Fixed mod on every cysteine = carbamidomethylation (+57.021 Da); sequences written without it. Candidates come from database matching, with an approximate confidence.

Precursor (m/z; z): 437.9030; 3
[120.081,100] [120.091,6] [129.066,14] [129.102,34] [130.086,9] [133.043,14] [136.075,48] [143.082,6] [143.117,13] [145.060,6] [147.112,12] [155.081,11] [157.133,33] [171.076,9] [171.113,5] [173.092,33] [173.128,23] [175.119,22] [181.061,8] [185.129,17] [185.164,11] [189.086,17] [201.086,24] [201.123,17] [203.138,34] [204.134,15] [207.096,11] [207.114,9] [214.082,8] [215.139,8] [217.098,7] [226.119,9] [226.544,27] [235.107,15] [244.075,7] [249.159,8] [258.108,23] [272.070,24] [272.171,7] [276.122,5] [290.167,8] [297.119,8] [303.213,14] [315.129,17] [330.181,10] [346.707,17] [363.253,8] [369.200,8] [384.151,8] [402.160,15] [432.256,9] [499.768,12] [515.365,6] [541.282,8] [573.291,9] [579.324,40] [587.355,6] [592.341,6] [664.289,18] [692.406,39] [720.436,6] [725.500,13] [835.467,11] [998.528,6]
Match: AEIYDKFQIGK, almost certain
Formula: C61H94N14O18 | Mass error: +0.1 ppm | Share of listed intensity explained: 31% | Cleavages seen: 7 of 10 | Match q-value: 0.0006 | Source protein: Major Facilitator Superfamily protein (CBS1_07285, A0ABX5QSR6) | Organism: Fervidobacterium changbaicum | Order taken from the database: A1-E2, F7-I9
Ions assigned: imm F = 120.081, imm Y = 136.075, y1-H2O = 129.102, a2 = 173.092, b2 = 201.086, y2 = 204.134, y1 = 147.112, y8²⁺ = 499.768, y7 = 835.467, y1-NH3 = 130.086, y5 = 592.341, y8 = 998.528, y6 = 720.436

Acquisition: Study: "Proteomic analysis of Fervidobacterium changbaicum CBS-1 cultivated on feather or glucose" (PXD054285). The sample was obtained from Fervidobacterium changbaicum. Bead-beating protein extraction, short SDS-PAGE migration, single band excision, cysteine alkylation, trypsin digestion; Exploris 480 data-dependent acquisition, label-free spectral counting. Sample conditions: strain: CBS-1; genome: CP026721. enzyme=trypsin. The peptides were measured on Orbitrap Exploris 480.